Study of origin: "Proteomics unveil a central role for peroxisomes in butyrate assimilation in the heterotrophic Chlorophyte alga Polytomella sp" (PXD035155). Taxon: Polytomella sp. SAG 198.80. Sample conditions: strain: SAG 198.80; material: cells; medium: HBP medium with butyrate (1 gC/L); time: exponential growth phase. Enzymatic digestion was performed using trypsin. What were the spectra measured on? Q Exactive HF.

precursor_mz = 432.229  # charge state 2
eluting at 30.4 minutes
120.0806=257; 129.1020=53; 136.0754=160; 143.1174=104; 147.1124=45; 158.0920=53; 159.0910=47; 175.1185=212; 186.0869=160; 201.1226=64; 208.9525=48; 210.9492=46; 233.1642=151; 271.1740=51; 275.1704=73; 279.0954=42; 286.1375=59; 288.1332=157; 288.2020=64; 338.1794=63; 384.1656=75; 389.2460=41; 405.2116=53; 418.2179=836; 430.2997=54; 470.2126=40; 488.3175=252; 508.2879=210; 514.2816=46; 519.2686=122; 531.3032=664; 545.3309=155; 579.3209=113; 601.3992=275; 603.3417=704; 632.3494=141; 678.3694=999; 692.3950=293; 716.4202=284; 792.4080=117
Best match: ANFLWGR - high, 99%
Modified residues: none
Calculated monoisotopic mass: 862.4450 Da
Intensity explained: 45%
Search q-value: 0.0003
Protein: Betaine lipid synthase (PPAR00522_LOCUS6314, A0A7S0URH5)
Neutral mass: 862.443 Da
Peak identities:
ion	m/z
y1	175.1185
y3	418.2179
y4	531.3032
y5	678.3694
y6	792.4080
b2	186.0869
a2	158.0920
immonium F	120.0806
immonium W	159.0910